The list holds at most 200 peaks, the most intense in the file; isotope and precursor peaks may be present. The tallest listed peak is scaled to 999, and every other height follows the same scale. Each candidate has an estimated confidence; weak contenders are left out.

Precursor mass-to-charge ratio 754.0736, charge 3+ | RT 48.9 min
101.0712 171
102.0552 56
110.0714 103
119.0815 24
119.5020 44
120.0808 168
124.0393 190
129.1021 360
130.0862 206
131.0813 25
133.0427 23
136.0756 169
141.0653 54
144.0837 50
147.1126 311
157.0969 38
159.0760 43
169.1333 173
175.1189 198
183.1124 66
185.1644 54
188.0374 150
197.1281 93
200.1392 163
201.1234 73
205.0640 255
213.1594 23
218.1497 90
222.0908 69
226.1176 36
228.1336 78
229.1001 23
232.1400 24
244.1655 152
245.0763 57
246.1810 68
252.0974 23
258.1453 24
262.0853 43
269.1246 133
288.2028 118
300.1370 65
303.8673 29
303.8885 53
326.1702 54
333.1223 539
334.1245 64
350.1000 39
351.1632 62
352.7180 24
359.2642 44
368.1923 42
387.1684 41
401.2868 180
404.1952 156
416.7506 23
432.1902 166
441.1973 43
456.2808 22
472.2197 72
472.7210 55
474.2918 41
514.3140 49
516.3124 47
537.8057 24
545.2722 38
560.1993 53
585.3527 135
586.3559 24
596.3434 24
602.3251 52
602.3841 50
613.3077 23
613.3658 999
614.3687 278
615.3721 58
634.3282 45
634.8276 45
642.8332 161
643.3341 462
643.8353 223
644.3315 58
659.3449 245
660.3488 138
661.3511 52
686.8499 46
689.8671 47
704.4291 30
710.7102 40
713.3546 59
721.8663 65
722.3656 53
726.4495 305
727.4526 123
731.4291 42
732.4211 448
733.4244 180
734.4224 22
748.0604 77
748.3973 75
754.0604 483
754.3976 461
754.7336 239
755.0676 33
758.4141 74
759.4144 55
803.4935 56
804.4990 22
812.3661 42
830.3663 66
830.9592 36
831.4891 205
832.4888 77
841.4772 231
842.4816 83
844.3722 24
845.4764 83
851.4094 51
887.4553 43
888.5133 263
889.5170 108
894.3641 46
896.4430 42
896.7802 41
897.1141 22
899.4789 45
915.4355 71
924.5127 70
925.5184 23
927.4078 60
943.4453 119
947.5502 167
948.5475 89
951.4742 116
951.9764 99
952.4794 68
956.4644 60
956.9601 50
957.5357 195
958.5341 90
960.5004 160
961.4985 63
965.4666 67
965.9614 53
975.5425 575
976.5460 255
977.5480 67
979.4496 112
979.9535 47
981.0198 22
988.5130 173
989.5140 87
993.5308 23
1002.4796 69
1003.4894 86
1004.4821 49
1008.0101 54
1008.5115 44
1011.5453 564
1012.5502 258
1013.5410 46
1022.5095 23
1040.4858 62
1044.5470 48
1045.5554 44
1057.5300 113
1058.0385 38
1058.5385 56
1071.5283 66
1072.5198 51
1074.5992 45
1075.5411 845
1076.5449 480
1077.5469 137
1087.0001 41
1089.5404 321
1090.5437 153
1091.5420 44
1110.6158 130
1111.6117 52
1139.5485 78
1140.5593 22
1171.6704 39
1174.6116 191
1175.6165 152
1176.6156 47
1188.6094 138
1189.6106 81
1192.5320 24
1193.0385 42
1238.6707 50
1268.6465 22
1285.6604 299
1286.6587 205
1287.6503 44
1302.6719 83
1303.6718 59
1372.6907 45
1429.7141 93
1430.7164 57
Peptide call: MRIIAFVGSPVEDNEKDLVK [secure]
Mods: none
Elemental formula: C100H166N26O31S
Calculated monoisotopic mass: 2259.1933 Da
Precursor error: +2.5 ppm
Explained intensity: 35%
Precursor neutral mass: 2259.199 Da
Residues whose order the peaks leave open: M1-I4
Annotated peaks: y1 at 147.1126; y2 at 246.1810; y3 at 359.2642; y4 at 474.2918; y5 at 602.3841; y6 at 731.4291; y7 at 845.4764; y8 at 960.5004; y9 at 1089.5404; y9(2+) at 545.2722; y10 at 1188.6094; y11 at 1285.6604; y11(2+) at 643.3341; y12 at 1372.6907; y12(2+) at 686.8499; y13 at 1429.7141; b4 at 514.3140; b5 at 585.3527; b6 at 732.4211; b7 at 831.4891; b8 at 888.5133; b9 at 975.5425; b11 at 1171.6704; b17(2+) at 951.4742; b18(2+) at 1008.0101; y1-H2O at 129.1021; y1-NH3 at 130.0862; y4-H2O at 456.2808; y9-H2O at 1071.5283; y11-H2O(2+) at 634.3282; b9-H2O at 957.5357; a6 at 704.4291; a7 at 803.4935; a9 at 947.5502; prec-H2O(3+) at 748.0604; int PVE at 326.1702; int PVED at 441.1973; imm E at 102.0552; imm F at 120.0808; b5 iso1 at 586.3559; y11-H2O(2+) iso1 at 634.8276; y11(2+) iso1 at 643.8353; y11(2+) iso2 at 644.3315; b6 iso1 at 733.4244; b6 iso2 at 734.4224; prec-H2O(3+) iso1 at 748.3973; a7 iso1 at 804.4990; b7 iso1 at 832.4888; b8 iso1 at 889.5170; a9 iso1 at 948.5475; b17(2+) iso1 at 951.9764; b17(2+) iso2 at 952.4794; b9-H2O iso1 at 958.5341; y8 iso1 at 961.4985; b9 iso1 at 976.5460; b9 iso2 at 977.5480; b18(2+) iso1 at 1008.5115; y9 iso1 at 1090.5437; y9 iso2 at 1091.5420; y10 iso1 at 1189.6106; y11 iso1 at 1286.6587; y13 iso1 at 1430.7164
Probable second peptide in the scan: GM(+15.99)QVSM(+15.99)DIPDILR/2 at m/z 753.87, with y1 at 175.1189; b2 at 205.0640; y2 at 288.2028; b3 at 333.1223; y3 at 401.2868; b4 at 432.1902; y4 at 516.3124; y5 at 613.3658; y6 at 726.4495; y7 at 841.4772; b8 at 894.3641; y8 at 988.5130; y9 at 1075.5411; y10 at 1174.6116; y11 at 1302.6719

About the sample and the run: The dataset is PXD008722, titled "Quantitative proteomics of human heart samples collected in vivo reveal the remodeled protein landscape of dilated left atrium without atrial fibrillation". Sampled organism(s): Homo sapiens. Sample details: material: right atrium biopsy; clinical group: mitral valve regurgitation; fraction: 4. The peptides result from digestion with trypsin. Fragmentation by HCD; spectra measured on Q Exactive.